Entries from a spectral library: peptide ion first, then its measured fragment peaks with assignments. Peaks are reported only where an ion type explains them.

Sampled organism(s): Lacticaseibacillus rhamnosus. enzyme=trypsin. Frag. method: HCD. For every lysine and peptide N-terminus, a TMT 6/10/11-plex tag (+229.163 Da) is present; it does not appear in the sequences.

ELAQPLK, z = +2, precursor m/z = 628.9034
230.170 44.3% (intact tag); 331.218 13.3% (a1+); 359.213 45.6% (b1+); 376.276 36.0% (y1+); 444.303 8.8% (a2+); 472.297 31.4% (b2+); 472.336 2.4% (y2-NH3+); 489.360 5.6% (y2+); 515.340 4.3% (a3+); 543.334 40.8% (b3+);
586.413 100.0% (y3+); 619.897 5.1% (precursor-H2O++); 620.392 14.7% (precursor-NH3++); 643.397 13.9% (a4+); 671.393 69.1% (b4+); 696.461 5.1% (y4-H2O+); 697.445 13.3% (y4-NH3+); 714.472 12.8% (y4+); 768.446 2.2% (b5+); 785.509 22.7% (y5+);
853.535 3.8% (a6+); 881.531 9.2% (b6+); 898.592 21.7% (y6+)
Match confidence: 99%

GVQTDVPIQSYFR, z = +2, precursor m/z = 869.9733
120.080 7.4% (Imm-F); 175.119 38.6% (y1+); 230.170 36.9% (intact tag); 287.191 27.0% (b1+); 305.160 15.2% (y2-NH3+); 358.265 26.4% (a2+); 386.260 29.9% (b2+); 486.324 7.1% (a3+); 514.319 30.0% (b3+); 572.283 7.5% (y4+);
730.393 100.0% (b5+); 829.463 55.2% (b6+); 860.968 10.9% (precursor-H2O++); 861.460 22.0% (precursor-NH3++); 893.452 10.9% (y7-NH3+); 910.477 28.8% (y7+); 1009.547 74.8% (y8+); 1039.598 15.3% (b8+); 1124.579 8.4% (y9+); 1167.647 9.4% (b9+);
1225.613 9.7% (y10+); 1236.677 11.0% (b10-H2O+)
Match confidence: 99%

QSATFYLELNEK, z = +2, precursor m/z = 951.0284
230.170 100.0% (intact tag); 330.234 33.0% (a1+); 358.228 46.0% (b1+); 376.275 54.8% (y1+); 445.260 35.1% (b2+); 487.305 39.8% (y2-H2O+); 505.319 14.2% (y2+); 516.298 24.0% (b3+); 617.346 35.9% (b4+); 619.363 31.8% (y3+);
732.446 31.8% (y4+); 764.413 34.2% (b5+); 861.485 29.1% (y5+); 927.476 28.0% (b6+); 942.017 36.7% (precursor-H2O++); 974.576 37.4% (y6+); 1040.564 17.1% (b7+); 1137.633 30.7% (y7+); 1141.602 14.2% (a8+); 1169.602 37.8% (b8+);
1282.695 17.8% (b9+); 1284.700 16.7% (y8+); 1385.744 23.2% (y9+); 1543.811 43.3% (y11+)
Match confidence: 99%

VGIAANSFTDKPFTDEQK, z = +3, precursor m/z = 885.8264
230.170 92.9% (intact tag); 301.244 17.7% (a1+); 329.239 29.3% (b1+); 376.276 15.6% (y1+); 386.261 19.2% (b2+); 471.350 12.4% (a3+); 499.345 30.3% (b3+); 504.335 16.1% (y2+); 570.381 14.4% (b4+); 633.378 32.8% (y3+);
641.418 15.8% (b5+); 725.920 100.0% (y8++); 748.406 12.7% (y4+); 755.462 11.2% (b6+); 781.951 36.0% (b11++); 783.438 8.0% (y9++); 833.954 9.0% (y10++); 842.491 9.8% (b7+); 849.452 10.1% (y5+); 879.821 12.4% (precursor-H2O+++);
880.156 22.1% (precursor-NH3+++); 951.010 6.5% (y12++); 1012.048 19.2% (b15++); 1012.553 29.9% (b15++ M+1); 1043.545 8.1% (y14++); 1044.049 13.1% (y14++ M+1); 1079.069 17.2% (y15++); 1093.573 56.1% (y7+); 1164.117 28.3% (y17++); 1205.637 56.3% (b10+)
Match confidence: 99%

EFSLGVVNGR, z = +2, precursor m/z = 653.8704
112.087 9.5% (Imm-R-NH3); 158.092 25.2% (y1-NH3+); 175.119 46.0% (y1+); 215.114 19.7% (y2-NH3+); 230.170 86.5% (intact tag); 329.157 26.0% (y3-NH3+); 331.218 33.7% (a1+); 346.183 9.3% (y3+); 359.213 61.0% (b1+); 506.279 19.1% (b2+);
593.313 18.8% (b3+); 601.340 24.3% (y6+); 644.863 22.4% (precursor-H2O++); 645.360 35.1% (precursor-NH3++); 678.405 11.1% (a4+); 706.395 17.9% (b4+); 714.425 19.9% (y7+); 763.419 100.0% (b5+); 801.459 26.3% (y8+); 834.497 16.7% (a6+);
862.487 81.6% (b6+); 948.526 59.1% (y9+); 961.551 20.5% (b7+); 1075.600 16.2% (b8+)
Match confidence: 99%